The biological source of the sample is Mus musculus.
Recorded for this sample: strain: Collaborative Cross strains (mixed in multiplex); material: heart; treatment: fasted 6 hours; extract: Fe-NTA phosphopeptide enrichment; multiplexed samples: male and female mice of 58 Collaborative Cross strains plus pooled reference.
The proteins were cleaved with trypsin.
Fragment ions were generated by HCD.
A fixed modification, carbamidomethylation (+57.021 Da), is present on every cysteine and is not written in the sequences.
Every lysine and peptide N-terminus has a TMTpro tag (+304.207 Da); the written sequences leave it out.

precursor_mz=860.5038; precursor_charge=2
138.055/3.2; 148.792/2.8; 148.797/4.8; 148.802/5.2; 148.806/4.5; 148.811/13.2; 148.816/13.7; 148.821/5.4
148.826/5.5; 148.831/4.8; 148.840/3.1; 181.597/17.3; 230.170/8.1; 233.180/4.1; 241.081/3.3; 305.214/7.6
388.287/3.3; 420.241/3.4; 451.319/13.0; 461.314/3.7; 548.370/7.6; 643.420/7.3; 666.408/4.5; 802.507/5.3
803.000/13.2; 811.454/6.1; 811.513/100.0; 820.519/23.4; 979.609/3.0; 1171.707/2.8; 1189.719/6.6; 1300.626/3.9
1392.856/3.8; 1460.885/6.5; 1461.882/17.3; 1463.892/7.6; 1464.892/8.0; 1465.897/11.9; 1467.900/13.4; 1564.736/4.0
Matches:
1) RLS[Phospho]LSLSQK [strong]
Molecular formula: C60[13C]14H133N16[15N]4O23P
Calculated mass: 1718.9941 Da
Explained intensity: 37%
From protein: Striated muscle-specific serine/threonine-protein kinase (Speg, Q62407)
Location: 2411-2419
Ion assignments: 811.513 = precursor-H3PO4²⁺, 451.319 = y1, 305.214 = intact tag, 643.420 = b3-H3PO4, 666.408 = y3, 461.314 = b1, 979.609 = y6, 1171.707 = b8-H3PO4